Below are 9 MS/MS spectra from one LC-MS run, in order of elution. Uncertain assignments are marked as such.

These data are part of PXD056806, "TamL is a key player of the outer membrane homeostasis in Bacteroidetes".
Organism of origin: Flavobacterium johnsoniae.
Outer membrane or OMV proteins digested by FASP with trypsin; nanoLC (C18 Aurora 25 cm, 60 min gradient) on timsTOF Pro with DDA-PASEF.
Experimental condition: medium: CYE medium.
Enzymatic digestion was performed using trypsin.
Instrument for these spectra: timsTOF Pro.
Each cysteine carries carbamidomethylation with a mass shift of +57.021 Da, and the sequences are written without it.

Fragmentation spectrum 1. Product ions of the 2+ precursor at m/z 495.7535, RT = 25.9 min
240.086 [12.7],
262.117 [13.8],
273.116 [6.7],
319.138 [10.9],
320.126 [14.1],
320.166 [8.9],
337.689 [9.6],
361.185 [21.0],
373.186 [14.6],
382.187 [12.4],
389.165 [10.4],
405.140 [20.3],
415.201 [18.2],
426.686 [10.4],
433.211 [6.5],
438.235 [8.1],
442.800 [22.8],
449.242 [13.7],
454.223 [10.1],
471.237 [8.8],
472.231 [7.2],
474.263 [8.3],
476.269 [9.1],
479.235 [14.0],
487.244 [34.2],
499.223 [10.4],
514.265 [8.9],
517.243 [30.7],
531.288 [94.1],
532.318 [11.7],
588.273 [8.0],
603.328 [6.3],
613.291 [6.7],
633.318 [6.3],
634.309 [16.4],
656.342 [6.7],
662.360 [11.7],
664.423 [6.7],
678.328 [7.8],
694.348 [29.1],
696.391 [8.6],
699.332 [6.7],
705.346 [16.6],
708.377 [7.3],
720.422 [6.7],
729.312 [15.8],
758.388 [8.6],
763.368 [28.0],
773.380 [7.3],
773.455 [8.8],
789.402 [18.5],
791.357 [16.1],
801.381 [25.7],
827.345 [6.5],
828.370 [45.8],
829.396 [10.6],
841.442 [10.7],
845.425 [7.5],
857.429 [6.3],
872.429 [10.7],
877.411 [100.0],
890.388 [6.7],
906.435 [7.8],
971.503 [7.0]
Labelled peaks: 361.185 = y3 +ADR, 474.263 = y4 +I, 531.288 = y5 +G, 694.348 = y6 +Y, 763.368 = y7 +S[-18.0106], 382.187 = y7++, 877.411 = y8 +N, 517.243 = b5, 273.116 = y2-NH3, 514.265 = y5-NH3, 373.186 = y7-H2O++, 499.223 = b5-H2O, 613.291 = b6-NH3, 487.244 = precursor-NH3++
Sequence: LNS[-18.0106]YGIADR
Match confidence: 90%
Not ruled out: none close
Formula: C43H67N13O14 | Precursor mass error: -0.6 ppm

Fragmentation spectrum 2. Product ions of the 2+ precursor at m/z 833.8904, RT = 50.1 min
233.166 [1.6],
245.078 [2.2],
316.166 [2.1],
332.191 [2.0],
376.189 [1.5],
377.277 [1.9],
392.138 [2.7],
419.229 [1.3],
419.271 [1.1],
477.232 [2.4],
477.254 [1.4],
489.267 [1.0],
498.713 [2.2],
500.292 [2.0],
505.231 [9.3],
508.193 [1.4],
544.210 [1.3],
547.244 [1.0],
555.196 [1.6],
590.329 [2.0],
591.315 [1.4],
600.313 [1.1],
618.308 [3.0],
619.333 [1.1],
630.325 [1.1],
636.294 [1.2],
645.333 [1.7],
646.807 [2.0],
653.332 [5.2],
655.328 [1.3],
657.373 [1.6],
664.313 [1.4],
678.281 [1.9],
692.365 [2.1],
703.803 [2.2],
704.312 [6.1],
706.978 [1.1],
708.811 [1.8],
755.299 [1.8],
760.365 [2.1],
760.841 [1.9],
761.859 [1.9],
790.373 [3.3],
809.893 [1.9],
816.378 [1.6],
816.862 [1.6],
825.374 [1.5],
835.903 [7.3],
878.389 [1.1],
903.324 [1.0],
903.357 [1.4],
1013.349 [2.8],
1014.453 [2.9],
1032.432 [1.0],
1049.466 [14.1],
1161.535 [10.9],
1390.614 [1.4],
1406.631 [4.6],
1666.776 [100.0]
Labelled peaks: 332.191 = y3 +NAK, 419.229 = y4 +S, 653.332 = y6 +FS, 1049.466 = y10, 1406.631 = y13 +DEI, 703.803 = y13++, 760.365 = y14++ +L, 376.189 = b3 +FLD, 505.231 = b4 +E, 618.308 = b5 +I, 790.373 = b7 +GD, 1014.453 = b9 +SH, 1161.535 = b10 +F, 760.841 = b14++, 636.294 = y6-NH3, 1032.432 = y10-NH3, 600.313 = b5-H2O, 233.166 = a2, 825.374 = precursor-NH3++, 1666.776 = precursor
Sequence: FLDEIGDSHFSSNAK
Match confidence: 99%
Not ruled out: none close
Formula: C73H107N19O26 | Precursor mass error: +1.7 ppm | Source protein: GTP cyclohydrolase 1 (folE, A5FHM7) | Organism: Flavobacterium johnsoniae

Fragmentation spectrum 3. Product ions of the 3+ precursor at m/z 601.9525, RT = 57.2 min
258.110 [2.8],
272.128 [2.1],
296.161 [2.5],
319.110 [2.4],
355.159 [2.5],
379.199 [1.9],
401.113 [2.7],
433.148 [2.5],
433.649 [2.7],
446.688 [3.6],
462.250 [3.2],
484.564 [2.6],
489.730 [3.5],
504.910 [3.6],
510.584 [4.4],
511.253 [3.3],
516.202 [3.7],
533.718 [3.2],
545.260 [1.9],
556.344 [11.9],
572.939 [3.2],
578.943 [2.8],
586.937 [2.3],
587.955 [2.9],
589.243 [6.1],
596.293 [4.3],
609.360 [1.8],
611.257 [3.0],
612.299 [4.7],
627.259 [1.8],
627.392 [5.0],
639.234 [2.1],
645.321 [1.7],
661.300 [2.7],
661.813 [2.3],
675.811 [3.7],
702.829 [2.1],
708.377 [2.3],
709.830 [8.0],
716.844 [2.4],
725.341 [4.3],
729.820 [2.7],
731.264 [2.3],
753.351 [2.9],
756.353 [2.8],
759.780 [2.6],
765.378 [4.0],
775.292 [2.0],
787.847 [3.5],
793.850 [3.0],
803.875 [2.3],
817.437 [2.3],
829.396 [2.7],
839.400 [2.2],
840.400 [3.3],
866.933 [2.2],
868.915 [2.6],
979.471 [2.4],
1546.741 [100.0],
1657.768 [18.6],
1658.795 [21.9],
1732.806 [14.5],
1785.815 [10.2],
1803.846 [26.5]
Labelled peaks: 556.344 = y5, 627.392 = y6 +A, 675.811 = y12++, 725.341 = y13++ +V, 1546.741 = y14 +P, 1732.806 = y16 +GE, 258.110 = b3 +AGE, 355.159 = b4 +P, 1657.768 = b16, 716.844 = y13-NH3++, 829.396 = y15-H2O++, 1803.846 = precursor
Sequence: AGEPVEDELAQAPALQK with a calcium ion in place of two protons (+37.947 Da) (unlocalised)
Match confidence: 40%
Not ruled out: none close

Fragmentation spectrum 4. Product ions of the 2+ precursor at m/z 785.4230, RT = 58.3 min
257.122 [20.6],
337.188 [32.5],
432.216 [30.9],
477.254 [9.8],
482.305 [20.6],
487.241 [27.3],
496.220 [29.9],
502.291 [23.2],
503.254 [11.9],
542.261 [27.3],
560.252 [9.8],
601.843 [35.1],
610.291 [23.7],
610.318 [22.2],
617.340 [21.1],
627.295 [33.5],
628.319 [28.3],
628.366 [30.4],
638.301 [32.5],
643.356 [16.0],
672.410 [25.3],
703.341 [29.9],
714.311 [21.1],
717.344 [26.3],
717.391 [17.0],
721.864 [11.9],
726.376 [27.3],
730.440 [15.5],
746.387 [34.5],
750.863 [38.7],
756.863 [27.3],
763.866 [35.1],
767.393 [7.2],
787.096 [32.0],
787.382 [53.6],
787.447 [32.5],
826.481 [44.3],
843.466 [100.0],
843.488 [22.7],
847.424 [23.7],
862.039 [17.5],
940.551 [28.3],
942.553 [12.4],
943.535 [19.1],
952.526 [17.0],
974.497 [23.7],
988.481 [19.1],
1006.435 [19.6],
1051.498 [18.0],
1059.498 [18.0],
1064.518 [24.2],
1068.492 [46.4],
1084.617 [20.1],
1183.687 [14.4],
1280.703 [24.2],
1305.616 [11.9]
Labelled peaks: 502.291 = y4, 672.410 = y6 +VA, 843.466 = y8 +GN, 942.553 = y9 +V, 1183.687 = y11 +QL, 726.376 = b7, 496.220 = b5-H2O, 610.291 = b6-NH3
Sequence: EANAQLVGNVALVDR isolated at M+1
Match confidence: 55%
Not ruled out: none close

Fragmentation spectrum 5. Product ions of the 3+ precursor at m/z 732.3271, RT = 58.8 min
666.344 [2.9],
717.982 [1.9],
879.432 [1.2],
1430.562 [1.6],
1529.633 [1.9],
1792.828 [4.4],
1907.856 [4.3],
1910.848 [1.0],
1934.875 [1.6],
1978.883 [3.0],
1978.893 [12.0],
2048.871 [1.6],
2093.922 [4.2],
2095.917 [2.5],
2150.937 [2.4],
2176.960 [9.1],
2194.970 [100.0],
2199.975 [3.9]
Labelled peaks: 666.344 = y6, 1792.828 = y17, 1907.856 = y18 +D, 1978.893 = y19 +A, 2093.922 = y20 +D, 1430.562 = b14, 1529.633 = b15 +V, 2048.871 = b20, 2194.970 = precursor
Sequence: TDADGNVISTTTTDVPTSFSK plus a calcium ion in place of two protons (+37.947 Da), site not determined
Match confidence: 40%
Not ruled out: none close

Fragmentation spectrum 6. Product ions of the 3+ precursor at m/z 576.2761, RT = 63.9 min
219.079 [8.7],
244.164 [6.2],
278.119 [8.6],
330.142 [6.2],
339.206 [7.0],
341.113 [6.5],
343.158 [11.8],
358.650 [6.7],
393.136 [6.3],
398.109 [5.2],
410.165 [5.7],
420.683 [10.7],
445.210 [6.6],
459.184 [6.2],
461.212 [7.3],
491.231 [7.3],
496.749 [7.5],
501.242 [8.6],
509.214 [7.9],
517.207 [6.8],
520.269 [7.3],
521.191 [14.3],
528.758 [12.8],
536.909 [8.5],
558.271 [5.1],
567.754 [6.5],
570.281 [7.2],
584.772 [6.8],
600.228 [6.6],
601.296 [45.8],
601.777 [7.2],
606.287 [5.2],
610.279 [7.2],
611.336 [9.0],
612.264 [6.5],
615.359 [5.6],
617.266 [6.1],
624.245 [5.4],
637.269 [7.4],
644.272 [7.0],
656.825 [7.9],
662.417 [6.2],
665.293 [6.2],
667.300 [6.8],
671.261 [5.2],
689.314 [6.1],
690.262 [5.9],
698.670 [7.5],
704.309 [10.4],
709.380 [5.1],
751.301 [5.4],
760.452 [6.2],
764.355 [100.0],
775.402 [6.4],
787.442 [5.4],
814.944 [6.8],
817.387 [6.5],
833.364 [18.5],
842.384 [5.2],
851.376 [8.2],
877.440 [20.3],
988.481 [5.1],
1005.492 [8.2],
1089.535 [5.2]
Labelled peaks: 244.164 = y2 +PK, 601.296 = y5 +NDQ, 764.355 = y6 +Y, 877.440 = y7 +I, 1005.492 = y8 +Q, 343.158 = b3 +NVE, 988.481 = y8-NH3, 1089.535 = y9-NH3, 704.309 = b6-H2O, 570.281 = precursor-H2O+++, 393.136 = YND internal
Sequence: NVEFMTQIYNDQPK
Match confidence: 90%
Not ruled out: none close
Formula: C76H115N19O25S | Precursor mass error: +1.9 ppm

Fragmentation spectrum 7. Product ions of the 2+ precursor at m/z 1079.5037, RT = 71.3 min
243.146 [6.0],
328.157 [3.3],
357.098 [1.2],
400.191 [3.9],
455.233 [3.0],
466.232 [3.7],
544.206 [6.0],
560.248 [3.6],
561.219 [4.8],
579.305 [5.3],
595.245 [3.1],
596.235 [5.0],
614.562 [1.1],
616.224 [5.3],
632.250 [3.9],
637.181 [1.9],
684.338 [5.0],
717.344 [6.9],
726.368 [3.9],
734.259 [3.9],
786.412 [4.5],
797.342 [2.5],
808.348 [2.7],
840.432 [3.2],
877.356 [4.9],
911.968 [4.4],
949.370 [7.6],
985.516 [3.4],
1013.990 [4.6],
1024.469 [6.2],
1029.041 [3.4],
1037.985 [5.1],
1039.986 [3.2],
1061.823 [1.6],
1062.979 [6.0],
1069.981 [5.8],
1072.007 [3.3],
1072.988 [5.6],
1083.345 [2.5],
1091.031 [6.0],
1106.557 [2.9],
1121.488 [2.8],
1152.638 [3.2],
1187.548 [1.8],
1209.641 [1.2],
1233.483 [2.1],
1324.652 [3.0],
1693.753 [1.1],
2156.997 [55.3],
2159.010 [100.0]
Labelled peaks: 466.232 = y4, 579.305 = y5 +I, 726.368 = y6 +F, 840.432 = y7 +N, 1209.641 = y10 +IQQ, 1324.652 = y11 +D, 561.219 = b5, 632.250 = b6 +A, 949.370 = b9 +TTD
Sequence: EN[+0.9840]SQTATTDIQQNFIGDFK
Match confidence: 55%
Not ruled out: ENSQ[+0.9840]TATTDIQQNFIGDFK 25%
The site of the modification is ambiguous.

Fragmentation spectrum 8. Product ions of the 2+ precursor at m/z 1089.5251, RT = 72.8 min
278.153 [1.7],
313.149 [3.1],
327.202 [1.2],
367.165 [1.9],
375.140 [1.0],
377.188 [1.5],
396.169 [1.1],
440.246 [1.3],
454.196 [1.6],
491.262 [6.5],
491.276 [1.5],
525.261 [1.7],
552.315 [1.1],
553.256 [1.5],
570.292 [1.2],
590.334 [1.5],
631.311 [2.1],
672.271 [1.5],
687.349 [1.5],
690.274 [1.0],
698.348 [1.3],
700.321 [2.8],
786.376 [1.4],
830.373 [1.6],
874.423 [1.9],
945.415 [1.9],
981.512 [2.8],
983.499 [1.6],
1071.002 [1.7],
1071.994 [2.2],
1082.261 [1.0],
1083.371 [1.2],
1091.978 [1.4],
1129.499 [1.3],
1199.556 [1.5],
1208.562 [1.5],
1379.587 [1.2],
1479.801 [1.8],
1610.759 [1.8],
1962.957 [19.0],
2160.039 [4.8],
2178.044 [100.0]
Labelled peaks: 278.153 = y2 +MK, 491.262 = y4 +NV, 590.334 = y5 +V, 1962.957 = y18, 313.149 = b3 +QSP, 570.292 = b6 +TGV, 698.348 = b7 +Q, 687.349 = y6-H2O, 874.423 = y16-NH3++, 454.196 = b5-NH3, 553.256 = b6-NH3, 2178.044 = precursor
Sequence: QSPTGVQMN[+0.9840]SIDLTDVNVMK
Match confidence: 45%
Not ruled out: QSPTGVQ[+0.9840]MNSIDLTDVNVMK 10%
The site of the modification is ambiguous.

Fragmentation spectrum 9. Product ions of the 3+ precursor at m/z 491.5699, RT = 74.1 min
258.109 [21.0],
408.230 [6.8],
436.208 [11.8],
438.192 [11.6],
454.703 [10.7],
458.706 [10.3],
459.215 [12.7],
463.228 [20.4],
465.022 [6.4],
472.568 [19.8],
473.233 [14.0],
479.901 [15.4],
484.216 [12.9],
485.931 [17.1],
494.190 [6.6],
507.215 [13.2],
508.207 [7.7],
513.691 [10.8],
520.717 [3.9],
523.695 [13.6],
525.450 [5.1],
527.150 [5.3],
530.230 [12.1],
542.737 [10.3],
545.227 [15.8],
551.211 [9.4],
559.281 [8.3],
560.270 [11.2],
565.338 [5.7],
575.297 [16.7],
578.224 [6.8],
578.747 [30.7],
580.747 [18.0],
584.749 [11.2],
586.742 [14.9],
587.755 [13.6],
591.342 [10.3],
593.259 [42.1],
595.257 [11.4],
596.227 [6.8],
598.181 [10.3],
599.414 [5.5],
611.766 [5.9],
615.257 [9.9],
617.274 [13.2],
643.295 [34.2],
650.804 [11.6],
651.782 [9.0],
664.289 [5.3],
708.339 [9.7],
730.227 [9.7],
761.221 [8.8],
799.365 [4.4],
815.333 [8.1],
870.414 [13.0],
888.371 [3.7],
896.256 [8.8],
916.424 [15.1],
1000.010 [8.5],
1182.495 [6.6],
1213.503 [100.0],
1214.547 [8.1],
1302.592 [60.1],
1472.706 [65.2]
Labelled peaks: 575.297 = y5, 595.257 = y10++, 1302.592 = y11 +L, 708.339 = y12++ +L, 551.211 = b5, 664.289 = b6 +I, 1213.503 = b11, 586.742 = y10-NH3++, 643.295 = y11-NH3++, 258.109 = ADA internal, 494.190 = LLND[+37.9469] internal
Sequence: GLLNDIYADAEIK, carrying a calcium ion in place of two protons (+37.947 Da) at an undetermined site
Match confidence: 90%
Not ruled out: none close